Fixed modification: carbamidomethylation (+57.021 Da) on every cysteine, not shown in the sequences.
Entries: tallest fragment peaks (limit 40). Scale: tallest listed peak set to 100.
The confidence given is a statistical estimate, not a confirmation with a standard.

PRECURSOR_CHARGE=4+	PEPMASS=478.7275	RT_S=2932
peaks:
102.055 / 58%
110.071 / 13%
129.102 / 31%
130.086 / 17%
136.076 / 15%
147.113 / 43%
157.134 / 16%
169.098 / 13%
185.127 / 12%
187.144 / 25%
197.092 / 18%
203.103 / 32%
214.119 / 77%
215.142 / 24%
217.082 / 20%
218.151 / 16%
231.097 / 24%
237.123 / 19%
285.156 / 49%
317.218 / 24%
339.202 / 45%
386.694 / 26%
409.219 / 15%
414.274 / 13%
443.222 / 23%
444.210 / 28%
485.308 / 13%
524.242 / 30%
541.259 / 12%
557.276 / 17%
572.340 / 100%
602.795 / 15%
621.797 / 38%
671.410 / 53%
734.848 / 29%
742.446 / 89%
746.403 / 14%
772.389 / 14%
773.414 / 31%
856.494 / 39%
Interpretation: LTDNPEEIDCRHDGIK
How sure: confident
PTMs: only the fixed ones
Molecular formula: C78H126N24O30S
Calculated mass: 1910.8792 Da
Error: +0.9 ppm
Bond coverage: 9 of 15
Order not shown by the fragments: L1-T2, D3-N4, I8-D9, C10-R11, H12-D13, G14-I15
Peak identities: 102.055 immonium E, 110.071 immonium H, 129.102 y1-H2O, 130.086 y1-NH3, 147.113 y1, 187.144 a2, 215.142 b2, 285.156 y5^2, 317.218 y3, 443.222 y7^2, 444.210 b4, 524.242 b5-NH3, 541.259 b5, 557.276 y9^2, 621.797 y10^2, 734.848 y12^2
Likely also present: VNAVSAGPIK (2+, m/z 478.28): 214.119 b2, 414.274 y4, 485.308 y5, 572.340 y6, 671.410 y7, 742.446 y8, 856.494 y9

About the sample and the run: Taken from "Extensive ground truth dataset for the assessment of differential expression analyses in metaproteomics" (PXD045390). The enzyme used for digestion was trypsin. The instrument in this experiment was Orbitrap Exploris 480; ions were fragmented by HCD.